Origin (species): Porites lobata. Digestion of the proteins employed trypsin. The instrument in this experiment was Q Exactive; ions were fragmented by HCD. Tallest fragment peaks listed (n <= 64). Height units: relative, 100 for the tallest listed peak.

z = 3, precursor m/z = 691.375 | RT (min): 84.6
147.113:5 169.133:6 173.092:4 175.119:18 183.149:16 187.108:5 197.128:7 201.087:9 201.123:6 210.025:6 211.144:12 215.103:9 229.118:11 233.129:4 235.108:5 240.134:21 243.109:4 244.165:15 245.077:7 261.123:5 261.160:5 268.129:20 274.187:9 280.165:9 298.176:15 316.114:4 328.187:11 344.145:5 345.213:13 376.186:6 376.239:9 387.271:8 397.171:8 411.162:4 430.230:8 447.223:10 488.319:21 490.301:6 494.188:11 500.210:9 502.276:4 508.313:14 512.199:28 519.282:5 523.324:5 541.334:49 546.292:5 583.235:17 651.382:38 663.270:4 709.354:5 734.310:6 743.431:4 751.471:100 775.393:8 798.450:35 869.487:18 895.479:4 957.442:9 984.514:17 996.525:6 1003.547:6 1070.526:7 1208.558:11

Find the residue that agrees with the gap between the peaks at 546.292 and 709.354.
The observed gap, 163.062, agrees with the residue mass of tyrosine (Y), 163.063.

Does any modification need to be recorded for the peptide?
The answer is no.

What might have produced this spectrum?
VDLFAYAEQNGIPLPVTPK, 99%

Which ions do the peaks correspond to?
y1: 147.11
y2: 244.17
y3: 345.21
y5: 541.33
y7: 751.47
y7^2: 376.24
b2: 215.10
b3: 328.19
b5: 546.29
b6: 709.35
b11: 1208.56
y5-H2O: 523.32
a2: 187.11
PVT-H2O internal: 280.17
PVT internal: 298.18
DLF internal: 376.19
DLFA internal: 447.22
PLPVT internal: 508.31